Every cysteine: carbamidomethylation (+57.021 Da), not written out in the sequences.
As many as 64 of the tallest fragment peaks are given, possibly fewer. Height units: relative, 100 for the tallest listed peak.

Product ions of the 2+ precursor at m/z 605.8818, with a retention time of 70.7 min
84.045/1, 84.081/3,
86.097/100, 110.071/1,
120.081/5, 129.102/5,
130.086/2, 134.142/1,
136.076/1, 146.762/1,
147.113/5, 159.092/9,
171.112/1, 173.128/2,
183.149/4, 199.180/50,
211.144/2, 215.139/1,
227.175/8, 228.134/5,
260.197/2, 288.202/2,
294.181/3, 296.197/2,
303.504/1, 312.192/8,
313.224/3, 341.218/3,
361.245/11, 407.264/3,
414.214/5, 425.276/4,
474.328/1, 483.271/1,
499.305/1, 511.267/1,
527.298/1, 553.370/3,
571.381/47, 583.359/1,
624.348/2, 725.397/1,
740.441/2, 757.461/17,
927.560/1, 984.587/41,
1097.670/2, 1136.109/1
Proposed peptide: IIGGLWPITLK 0.99
PTMs: none | Mass error: +0.4 ppm | Bonds covered: 10 of 10 | Protein's organism: Schistosoma mansoni | Observed mass: 1209.749 Da | Residues the ladder does not order: none
Interpreted peaks: 84.081 -> imm(K-NH3), 86.097 -> imm(L/I), 129.102 -> y1-H2O, 130.086 -> y1-NH3, 147.113 -> y1, 159.092 -> imm(W), 171.112 -> IG internal, 183.149 -> PI-CO internal, 199.180 -> a2, 211.144 -> PI internal, 215.139 -> IT internal, 227.175 -> b2, 228.134 -> IGG internal, 260.197 -> y2, 294.181 -> PIT-H2O internal, 312.192 -> PIT internal, 313.224 -> a4, 341.218 -> b4, 361.245 -> y3, 414.214 -> GGLW internal, 425.276 -> PITL internal, 474.328 -> y4, 553.370 -> y5-H2O, 571.381 -> y5, 740.441 -> y6-NH3, 757.461 -> y6, 927.560 -> y8, 984.587 -> y9, 1097.670 -> y10

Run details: Taxonomy: Schistosoma mansoni. Conditions of this sample: material: esophageal fragment; time: adult, 45 days after mouse infection. Digestion: trypsin.